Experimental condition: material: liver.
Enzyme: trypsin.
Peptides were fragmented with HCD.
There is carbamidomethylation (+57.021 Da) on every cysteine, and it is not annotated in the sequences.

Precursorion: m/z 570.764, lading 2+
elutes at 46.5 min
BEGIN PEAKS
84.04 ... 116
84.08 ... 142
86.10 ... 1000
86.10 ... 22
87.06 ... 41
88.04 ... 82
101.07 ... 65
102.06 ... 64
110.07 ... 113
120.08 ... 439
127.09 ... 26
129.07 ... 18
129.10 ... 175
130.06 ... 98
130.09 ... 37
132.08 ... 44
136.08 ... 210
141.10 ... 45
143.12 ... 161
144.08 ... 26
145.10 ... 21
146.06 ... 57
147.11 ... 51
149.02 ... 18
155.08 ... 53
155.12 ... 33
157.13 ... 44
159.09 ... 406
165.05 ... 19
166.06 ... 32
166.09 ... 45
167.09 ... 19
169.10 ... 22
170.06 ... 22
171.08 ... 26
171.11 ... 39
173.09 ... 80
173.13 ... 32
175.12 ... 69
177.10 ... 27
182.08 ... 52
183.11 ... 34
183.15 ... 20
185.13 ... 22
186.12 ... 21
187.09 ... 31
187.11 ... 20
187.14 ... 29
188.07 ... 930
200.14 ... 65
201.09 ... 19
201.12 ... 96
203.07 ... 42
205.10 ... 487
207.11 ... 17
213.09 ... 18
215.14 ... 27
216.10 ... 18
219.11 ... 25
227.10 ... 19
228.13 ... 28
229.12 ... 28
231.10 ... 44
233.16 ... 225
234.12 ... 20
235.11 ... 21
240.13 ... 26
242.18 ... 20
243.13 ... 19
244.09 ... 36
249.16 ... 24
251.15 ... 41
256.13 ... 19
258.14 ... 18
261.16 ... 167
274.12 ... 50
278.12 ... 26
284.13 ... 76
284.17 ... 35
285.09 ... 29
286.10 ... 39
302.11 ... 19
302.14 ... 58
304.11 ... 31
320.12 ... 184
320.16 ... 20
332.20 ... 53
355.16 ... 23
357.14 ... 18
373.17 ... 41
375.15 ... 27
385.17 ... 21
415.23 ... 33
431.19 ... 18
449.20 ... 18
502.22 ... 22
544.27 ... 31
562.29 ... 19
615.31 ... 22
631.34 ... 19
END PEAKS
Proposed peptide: LFATEATSDW (0.98)
Matched intensity: 50%; Cleavages seen: 5 of 9; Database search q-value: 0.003; Observed mass: 1139.513 Da; Stretches of unproven order: L1-F2, T4-E5, A6-S8
Matched peaks: Imm-E-18 84.04, Imm-L/I 86.10, Imm-D 88.04, Imm-E 102.06, Imm-F 120.08, int AT-28 145.10, int AT-18 155.08, Imm-W 159.09, int AT 173.09, y1-18 187.09, int EA 201.09, int SD 203.07, y1 205.10, int TE-18 213.09, int FA 219.11, int TE 231.10, a2 233.16, b2 261.16, int TSD-18 286.10, y2-18 302.11, int TSD 304.11, y2 320.12, int FAT 320.16, b3 332.20, int ATEA 373.17, int ATSD 375.15, b4-18 415.23, int FATE 449.20, b5-18 544.27, b5 562.29, b6-18 615.31